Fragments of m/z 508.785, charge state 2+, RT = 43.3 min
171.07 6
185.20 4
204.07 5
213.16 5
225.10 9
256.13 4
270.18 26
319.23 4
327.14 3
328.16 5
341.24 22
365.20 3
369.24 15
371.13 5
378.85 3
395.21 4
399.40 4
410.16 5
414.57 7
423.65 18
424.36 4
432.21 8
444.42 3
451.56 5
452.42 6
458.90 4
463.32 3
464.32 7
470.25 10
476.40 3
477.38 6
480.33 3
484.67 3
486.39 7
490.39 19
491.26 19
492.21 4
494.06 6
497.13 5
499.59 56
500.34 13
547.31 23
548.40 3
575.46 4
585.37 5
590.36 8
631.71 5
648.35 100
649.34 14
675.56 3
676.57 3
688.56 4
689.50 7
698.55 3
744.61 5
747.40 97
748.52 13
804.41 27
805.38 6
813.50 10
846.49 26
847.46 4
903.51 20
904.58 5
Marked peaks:
171.07,b_2
204.07,y_2
270.18,b_3
319.23,y_3
341.24,a_4
369.24,b_4
423.65,y_8++
432.21,y_4
470.25,b_5
499.59,p-H2O++
547.31,y_5
548.40,y_5 isotope
585.37,b_6
648.35,y_6
649.34,y_6 isotope
698.55,b_7
747.40,y_7
748.52,y_7 isotope
813.50,b_8
846.49,y_8
847.46,y_8 isotope
903.51,y_9
904.58,y_9 isotope
Candidate: LGVVTDLDGK
Estimated probability: 99%
Other contenders: none
Formula: C44H77N11O16
Bond coverage: 8 of 9
Measured neutral mass: 1015.555 Da

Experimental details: Peptides were generated by digestion with trypsin. The fragmentation method was CID, and the measurements were made on LTQ Orbitrap Velos. Fragments were measured at unit resolution, so match them within 0.5 m/z.